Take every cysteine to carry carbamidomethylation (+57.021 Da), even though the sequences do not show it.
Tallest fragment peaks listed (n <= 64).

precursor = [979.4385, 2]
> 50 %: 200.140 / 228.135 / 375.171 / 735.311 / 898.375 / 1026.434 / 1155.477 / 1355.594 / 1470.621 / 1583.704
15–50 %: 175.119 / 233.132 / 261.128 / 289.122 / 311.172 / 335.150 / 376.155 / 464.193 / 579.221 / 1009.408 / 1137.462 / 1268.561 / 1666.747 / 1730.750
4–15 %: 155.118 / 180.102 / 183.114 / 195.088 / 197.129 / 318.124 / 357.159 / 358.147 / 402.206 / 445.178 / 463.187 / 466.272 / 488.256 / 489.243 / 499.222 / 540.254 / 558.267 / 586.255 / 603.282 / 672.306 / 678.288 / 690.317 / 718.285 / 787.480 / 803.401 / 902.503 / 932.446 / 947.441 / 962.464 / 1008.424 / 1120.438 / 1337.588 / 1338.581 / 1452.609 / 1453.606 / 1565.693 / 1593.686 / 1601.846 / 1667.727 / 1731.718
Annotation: y1 at 175.119, a2 at 200.140, b2 at 228.135, IM(+15.99)-CO internal at 233.132, IM(+15.99) internal at 261.128, b3-CH4SO at 311.172, y2-NH3 at 318.124, y2 at 335.150, b3-H2O at 357.159, b3-NH3 at 358.147, b3 at 375.171, M(+15.99)LD internal at 376.155, M(+15.99)LDS internal at 463.187, y3 at 464.193, b4 at 488.256, IM(+15.99)LD internal at 489.243, y4 at 579.221, b5-NH3 at 586.255, b5 at 603.282, b6-H2O at 672.306, y5 at 678.288, b6 at 690.317, y6-NH3 at 718.285, y6 at 735.311, b7 at 803.401, y7 at 898.375, b8 at 932.446, precursor-CH4SO²⁺ at 947.441, y8-H2O at 1008.424, y8-NH3 at 1009.408, y8 at 1026.434, y9-H2O at 1137.462, y9 at 1155.477, y10 at 1268.561, y11-H2O at 1337.588, y11-H2O M+1 at 1338.581, y11 at 1355.594, y12-H2O at 1452.609, y12-NH3 at 1453.606, y12 at 1470.621, y13-H2O at 1565.693, y13 at 1583.704, y14-CH4SO at 1666.747, y14 at 1730.750
Sequences that fit:
* NIM(+15.99)LDSLEQYGVDECR: confident, 99%
Elemental formula: C80H128N22O31S2
Monoisotopic mass: 1956.8557 Da
Bond coverage: 14 of 15
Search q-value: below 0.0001

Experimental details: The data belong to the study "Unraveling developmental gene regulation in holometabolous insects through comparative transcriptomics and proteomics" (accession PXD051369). Biological source: Bombyx mori. Sample details: material: whole animal; time: pupa, day 3 post-pupation; stage: pupa. Proteolytic enzyme: trypsin. MS/MS on Orbitrap Exploris 480, fragmentation by HCD.